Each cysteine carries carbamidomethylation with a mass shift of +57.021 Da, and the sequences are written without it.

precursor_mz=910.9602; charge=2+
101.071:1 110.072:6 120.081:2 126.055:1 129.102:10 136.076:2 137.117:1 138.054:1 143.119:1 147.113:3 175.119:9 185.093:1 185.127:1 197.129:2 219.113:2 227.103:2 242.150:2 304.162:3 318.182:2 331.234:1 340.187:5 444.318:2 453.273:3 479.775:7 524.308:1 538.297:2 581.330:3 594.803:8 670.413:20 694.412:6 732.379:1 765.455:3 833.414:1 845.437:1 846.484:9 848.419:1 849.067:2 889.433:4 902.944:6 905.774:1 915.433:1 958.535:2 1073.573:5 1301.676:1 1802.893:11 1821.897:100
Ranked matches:
* AFVVTDDDIRKQEER	99%
Formula: C77H125N23O28 | Calculated mass: 1819.9064 Da | Error: -0.3 ppm | Share of listed intensity explained: 16% | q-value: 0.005 | Residues whose order the peaks leave open: A1-F2, V4-D6, I9-E13
Ions assigned: y1 175.119 | y9 2+ 594.803 | y7 2+ 479.775 | y8 1073.573 | y2 304.162 | y7 958.535 | b3 318.182 | imm. F 120.081 | b2 219.113 | imm. Q 101.071

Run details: Origin (species): Gallus gallus. The study compares the protein composition of mitotic chromosome scaffolds from chicken cells with the condensin subunit SMC2 switched on or off. It uses SILAC labelling so that both conditions are mixed and quantified within the same runs. The sample: material: mitotic chromosome scaffold; silac mix: SMC2 on versus SMC2 off. Digestion of the proteins employed trypsin. Spectrometer: LTQ Orbitrap Velos.